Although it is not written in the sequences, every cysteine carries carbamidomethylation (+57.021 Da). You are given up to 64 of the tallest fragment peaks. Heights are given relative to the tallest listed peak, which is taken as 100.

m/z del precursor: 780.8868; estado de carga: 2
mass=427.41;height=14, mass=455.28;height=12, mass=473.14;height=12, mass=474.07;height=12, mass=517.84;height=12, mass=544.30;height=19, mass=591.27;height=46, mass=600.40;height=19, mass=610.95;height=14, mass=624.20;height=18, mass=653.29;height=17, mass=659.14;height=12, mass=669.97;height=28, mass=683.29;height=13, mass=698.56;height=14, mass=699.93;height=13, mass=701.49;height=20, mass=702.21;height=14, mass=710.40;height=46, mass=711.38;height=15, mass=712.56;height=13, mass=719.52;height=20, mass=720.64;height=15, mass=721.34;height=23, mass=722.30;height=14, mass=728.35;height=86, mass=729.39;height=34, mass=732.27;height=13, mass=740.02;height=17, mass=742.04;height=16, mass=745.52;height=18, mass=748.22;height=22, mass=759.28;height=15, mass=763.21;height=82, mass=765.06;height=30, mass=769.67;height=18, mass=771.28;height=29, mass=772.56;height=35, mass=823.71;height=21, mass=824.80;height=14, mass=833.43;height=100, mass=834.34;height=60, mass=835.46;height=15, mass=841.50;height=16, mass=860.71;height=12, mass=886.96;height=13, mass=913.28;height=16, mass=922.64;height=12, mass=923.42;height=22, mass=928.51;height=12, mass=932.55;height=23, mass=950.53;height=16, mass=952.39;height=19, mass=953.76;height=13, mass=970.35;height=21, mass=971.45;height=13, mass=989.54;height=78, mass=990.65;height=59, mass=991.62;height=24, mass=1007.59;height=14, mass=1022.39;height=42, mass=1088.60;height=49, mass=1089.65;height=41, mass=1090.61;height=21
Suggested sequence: EDDIVGVLETDDIK (prob. 0.99)
PTMs: none
Formula: C66H109N15O28
Precursor mass error: +1.5 ppm
Intensity explained: 39%
Bonds covered: 6 of 13
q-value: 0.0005
Source protein: 20 kDa chaperonin, chloroplastic (KP509_14G038800, A0A8T2T793)
Species: Ceratopteris richardii
Precursor neutral mass: 1559.759 Da
Order not shown by the fragments: E1-I4, T10-K14
Annotated peaks:
591.27	y5
833.43	y7
932.55	y8
989.54	y9
1088.60	y10
473.14	b4
728.35	b7
841.50	b8
544.30	a5
729.39	b7 13C
834.34	y7 13C
990.65	y9 13C
1089.65	y10 13C

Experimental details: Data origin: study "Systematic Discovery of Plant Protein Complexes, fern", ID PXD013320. The sample comes from Ceratopteris richardii. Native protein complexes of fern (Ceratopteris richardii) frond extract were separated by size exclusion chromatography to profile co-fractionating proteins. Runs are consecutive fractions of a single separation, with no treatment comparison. Digestion: trypsin. Instrument: Orbitrap Fusion. MS2 resolution: low (0.5 m/z tolerance).